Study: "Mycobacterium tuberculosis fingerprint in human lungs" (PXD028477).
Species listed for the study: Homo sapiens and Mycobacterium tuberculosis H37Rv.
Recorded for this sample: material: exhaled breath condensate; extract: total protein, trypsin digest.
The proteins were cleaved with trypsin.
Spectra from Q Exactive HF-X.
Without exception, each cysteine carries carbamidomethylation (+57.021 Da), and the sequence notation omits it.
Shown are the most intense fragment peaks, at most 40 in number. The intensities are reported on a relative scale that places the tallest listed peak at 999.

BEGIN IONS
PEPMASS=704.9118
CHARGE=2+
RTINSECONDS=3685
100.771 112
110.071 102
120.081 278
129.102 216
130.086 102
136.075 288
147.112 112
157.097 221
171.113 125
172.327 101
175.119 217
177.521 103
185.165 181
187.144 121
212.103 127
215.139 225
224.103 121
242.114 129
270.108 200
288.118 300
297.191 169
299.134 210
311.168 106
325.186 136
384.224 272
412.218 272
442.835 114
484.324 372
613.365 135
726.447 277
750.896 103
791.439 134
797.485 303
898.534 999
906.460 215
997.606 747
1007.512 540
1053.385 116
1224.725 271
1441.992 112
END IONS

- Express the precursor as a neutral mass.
  The neutral mass is 1407.809 Da, from (m/z − 1.00728) × 2.

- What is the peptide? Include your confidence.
  SPGGLVTALEPVLR
Probability: 99%
Alternatives: n/a

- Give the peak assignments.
  175.119 -> y1 +R, 484.324 -> y4 +PVL, 613.365 -> y5 +E, 726.447 -> y6 +L, 797.485 -> y7 +A, 898.534 -> y8 +T, 997.606 -> y9 +V, 1224.725 -> y12 +GGL, 242.114 -> b3 +SPG, 299.134 -> b4 +G, 412.218 -> b5 +L, 224.103 -> b3-18, 157.097 -> a2, 384.224 -> a5, 171.113 -> GL internal, 212.103 -> PGG internal, 325.186 -> PGGL internal
Apparently also in the isolation window: ADTLTDEINFLR (2+, m/z 704.36): 288.118 -> b3, 791.439 -> y6, 906.460 -> y7, 1007.512 -> y8